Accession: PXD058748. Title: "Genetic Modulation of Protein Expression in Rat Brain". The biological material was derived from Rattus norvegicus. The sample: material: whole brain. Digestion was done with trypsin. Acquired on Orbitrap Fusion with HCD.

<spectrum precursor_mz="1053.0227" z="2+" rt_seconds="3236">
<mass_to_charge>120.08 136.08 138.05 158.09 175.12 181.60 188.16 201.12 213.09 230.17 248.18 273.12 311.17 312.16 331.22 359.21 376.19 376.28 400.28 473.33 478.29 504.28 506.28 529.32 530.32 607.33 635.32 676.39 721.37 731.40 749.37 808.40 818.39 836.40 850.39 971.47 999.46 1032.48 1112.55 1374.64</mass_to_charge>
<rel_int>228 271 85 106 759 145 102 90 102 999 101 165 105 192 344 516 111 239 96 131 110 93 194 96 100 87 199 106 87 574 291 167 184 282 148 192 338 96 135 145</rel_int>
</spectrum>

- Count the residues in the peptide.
  It has 15 residues.

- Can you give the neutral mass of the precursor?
  Mass (neutral) 2104.031 Da, computed as (m/z − 1.00728) × 2.

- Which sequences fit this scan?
  * [TMT6plex]-EFENSYIFDINTIDR (secure, 99%)

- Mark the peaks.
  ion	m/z
y1 +R	175.12
y4 +TID	504.28
y6 +IN	731.40
b1 +[TMT6plex]-E	359.21
b2 +F	506.28
b3 +E	635.32
b4 +N	749.37
b5 +S	836.40
b6 +Y	999.46
b7 +I	1112.55
b9 +FD	1374.64
y1-NH3	158.09
y2-NH3	273.12
b5-H2O	818.39
a1	331.22
a2	478.29
a3	607.33
a4	721.37
a5	808.40
a6	971.47
int(IFD)	376.19
imm. F	120.08
imm. Y	136.08
tag ion	230.17

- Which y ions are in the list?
  y1, y4 and y6.

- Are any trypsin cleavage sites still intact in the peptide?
  Missed sites: 0.